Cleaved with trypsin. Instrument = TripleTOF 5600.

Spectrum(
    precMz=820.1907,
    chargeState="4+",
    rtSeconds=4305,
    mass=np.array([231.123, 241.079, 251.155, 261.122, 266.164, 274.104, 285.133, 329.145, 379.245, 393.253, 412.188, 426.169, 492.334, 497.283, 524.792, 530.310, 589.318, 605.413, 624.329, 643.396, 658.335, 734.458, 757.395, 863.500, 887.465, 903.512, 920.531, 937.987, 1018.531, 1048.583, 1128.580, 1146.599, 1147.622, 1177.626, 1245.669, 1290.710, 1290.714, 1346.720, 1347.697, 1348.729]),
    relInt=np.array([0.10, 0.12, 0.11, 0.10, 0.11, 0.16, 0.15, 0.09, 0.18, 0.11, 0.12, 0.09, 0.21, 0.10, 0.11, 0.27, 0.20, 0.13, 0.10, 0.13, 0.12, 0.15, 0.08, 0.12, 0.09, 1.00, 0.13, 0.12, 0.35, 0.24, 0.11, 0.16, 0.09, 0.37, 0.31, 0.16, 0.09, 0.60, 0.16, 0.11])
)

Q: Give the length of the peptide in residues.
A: 29 residues long.

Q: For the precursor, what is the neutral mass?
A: 3276.734 Da [(m/z − 1.00728) × 4].

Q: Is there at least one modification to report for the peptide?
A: Nope.

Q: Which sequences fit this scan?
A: KHIILEEGQEILTGDVGVTVQDPYLHFVK
P(correct): 99%

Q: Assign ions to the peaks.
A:
261.122: int(PY)
266.164: b2
274.104: int(TGD)
285.133: int(HF)
329.145: int(GDVG)
379.245: b3
393.253: y3
492.334: b4
524.792: b9(2+)
530.310: y4
589.318: b10(2+)
605.413: b5
643.396: y5
658.335: int(PYLHF)
734.458: b6
863.500: b7
887.465: y16(2+)
903.512: y7
920.531: b8
937.987: y17(2+)
1018.531: y8
1048.583: b9
1128.580: y9-H2O
1146.599: y9
1177.626: b10
1245.669: y10
1290.710: b11
1346.720: y11

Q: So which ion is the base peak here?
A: Identity of m/z 903.512: y7 - the last 7 residues (PYLHFVK), charge 1+.

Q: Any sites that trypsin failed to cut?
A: 1 altogether: after K1.

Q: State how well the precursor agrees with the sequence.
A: That is an error of -1.7 ppm, since the calculated m/z is 820.1921.

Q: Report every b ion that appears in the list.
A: b2, b3, b4, b5, b6, b7, b8, b9, b10 and b11.